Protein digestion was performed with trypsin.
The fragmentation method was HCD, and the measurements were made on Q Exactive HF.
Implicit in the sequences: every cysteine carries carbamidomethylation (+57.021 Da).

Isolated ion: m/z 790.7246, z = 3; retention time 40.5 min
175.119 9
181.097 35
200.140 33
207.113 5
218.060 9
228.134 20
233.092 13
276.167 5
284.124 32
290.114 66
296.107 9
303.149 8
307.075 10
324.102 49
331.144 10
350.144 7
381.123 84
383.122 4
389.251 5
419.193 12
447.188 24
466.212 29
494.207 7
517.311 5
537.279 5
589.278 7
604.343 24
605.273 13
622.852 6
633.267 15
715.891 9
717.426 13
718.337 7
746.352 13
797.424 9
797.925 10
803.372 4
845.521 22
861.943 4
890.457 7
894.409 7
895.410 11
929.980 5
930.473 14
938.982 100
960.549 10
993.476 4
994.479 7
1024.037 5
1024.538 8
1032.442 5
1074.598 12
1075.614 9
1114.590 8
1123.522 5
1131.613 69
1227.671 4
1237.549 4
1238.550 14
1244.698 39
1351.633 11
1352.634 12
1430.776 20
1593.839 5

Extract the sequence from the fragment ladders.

The precursor ion (m/z 790.7246, charge 3+) has a neutral mass of 2369.152 Da.

We read the y series from the C-terminus, starting from water plus a proton (19.018):
y1 175.119: +156.101 = R
y2 276.167: +101.048 = T
y3 389.251: +113.084 = L/I
y4 517.311: +128.060 = Q
y5 604.343: +87.032 = S
y6 717.426: +113.083 = L/I
y7 845.521: +128.095 = K
y8 960.549: +115.028 = D
y9 1074.598: +114.049 = N
y10 1131.613: +57.015 = G
y11 1244.698: +113.085 = L/I
y12 1430.776: +186.078 = W
y13 1593.839: +163.063 = Y
Spacing between the final y ion and MH+: 776.32 = residues left unassigned

For the b series, read from the N-terminus and start from a proton (1.007):
b2 324.102: +323.095 = a gap that could be C(+57.02) + Y
b3 381.123: +57.021 = G
b4 494.207: +113.084 = L/I

Joining the ladders at b 494.207 and y 1593.839: 283.12 = a gap that could be P + W

So far the sequence reads [323.095 Da]GL[283.12 Da]YWLGNDKLSQLTR, with masses in place of the unread parts. Read L as L or I.

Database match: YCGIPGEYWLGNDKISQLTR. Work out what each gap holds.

YC[Carbamidomethyl] accounts for the 323.095 gap (calc. 323.094).
PGE accounts for the 283.12 gap (calc. 283.117).
The peptide's calculated mass is 2369.147 Da.

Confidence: 0.99
Interpreted peaks: 175.119 (y1); 276.167 (y2); 389.251 (y3); 517.311 (y4); 604.343 (y5); 717.426 (y6); 845.521 (y7); 960.549 (y8); 1074.598 (y9); 1131.613 (y10); 1244.698 (y11); 622.852 (y11(2+)); 1430.776 (y12); 715.891 (y12(2+)); 1593.839 (y13); 797.424 (y13(2+)); 861.943 (y14(2+)); 890.457 (y15(2+)); 938.982 (y16(2+)); 1024.037 (y18(2+)); 324.102 (b2); 381.123 (b3); 494.207 (b4); 1114.590 (y10-NH3); 1227.671 (y11-NH3); 929.980 (y16-H2O(2+)); 930.473 (y16-NH3(2+)); 296.107 (a2); 466.212 (a4); 218.060 (int CG); 284.124 (int PGE); 331.144 (int CGI); 447.188 (int PGEY); 633.267 (int PGEYW); 746.352 (int PGEYWL); 797.925 (y13(2+) M+1); 1024.538 (y18(2+) M+1)